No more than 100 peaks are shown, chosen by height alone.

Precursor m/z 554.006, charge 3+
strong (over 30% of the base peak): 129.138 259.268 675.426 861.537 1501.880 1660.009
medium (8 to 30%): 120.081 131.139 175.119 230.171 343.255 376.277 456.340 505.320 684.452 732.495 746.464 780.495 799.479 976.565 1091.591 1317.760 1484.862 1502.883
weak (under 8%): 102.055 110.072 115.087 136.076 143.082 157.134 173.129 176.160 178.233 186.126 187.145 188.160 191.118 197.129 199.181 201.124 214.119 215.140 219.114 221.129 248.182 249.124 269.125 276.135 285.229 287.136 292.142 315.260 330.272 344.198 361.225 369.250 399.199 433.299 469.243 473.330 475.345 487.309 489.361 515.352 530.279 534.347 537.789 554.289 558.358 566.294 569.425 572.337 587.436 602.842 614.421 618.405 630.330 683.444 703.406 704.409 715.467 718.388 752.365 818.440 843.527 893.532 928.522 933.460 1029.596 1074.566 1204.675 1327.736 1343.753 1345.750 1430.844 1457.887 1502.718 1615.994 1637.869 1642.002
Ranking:
  [+229.1629]-ILLN[+0.9840]DETVK[+229.1629]R (prob. 0.99)
PTMs: a TMT 6/10/11-plex tag on the N-terminus, deamidation on N4 and a TMT 6/10/11-plex tag on K9 | Theoretical neutral mass: 1658.9973 Da | Share of listed intensity explained: 46% | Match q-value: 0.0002 | Measured neutral mass: 1658.996 Da | Residues the ladder does not order: T7-K9
Peak assignments: 102.055: imm E, 129.138: reporter ion, 131.139: reporter ion, 175.119: y(1), 230.171: tag ion, 315.260: a(1), 343.255: b(1), 456.340: b(2), 515.352: y(2)-NH3, 537.789: y(7)-NH3^2, 569.425: b(3), 602.842: y(8)^2, 614.421: y(3)-NH3, 684.452: b(4), 715.467: y(4)-NH3, 732.495: y(4), 799.479: b(5), 843.527: y(5)-H2O, 861.537: y(5), 928.522: b(6), 976.565: y(6), 1074.566: y(7)-NH3, 1091.591: y(7), 1204.675: y(8), 1317.760: y(9), 1660.009: precursor

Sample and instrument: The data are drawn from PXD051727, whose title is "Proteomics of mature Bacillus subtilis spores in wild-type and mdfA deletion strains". The sample comes from Bacillus subtilis PY79. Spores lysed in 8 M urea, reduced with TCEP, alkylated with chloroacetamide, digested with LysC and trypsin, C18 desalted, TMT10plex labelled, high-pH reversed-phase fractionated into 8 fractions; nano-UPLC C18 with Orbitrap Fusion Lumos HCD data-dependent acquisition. The sample: strain: PY79; material: mature spores; extract: high pH reversed-phase peptide fraction; fraction: 4. Protease for the digest: trypsin.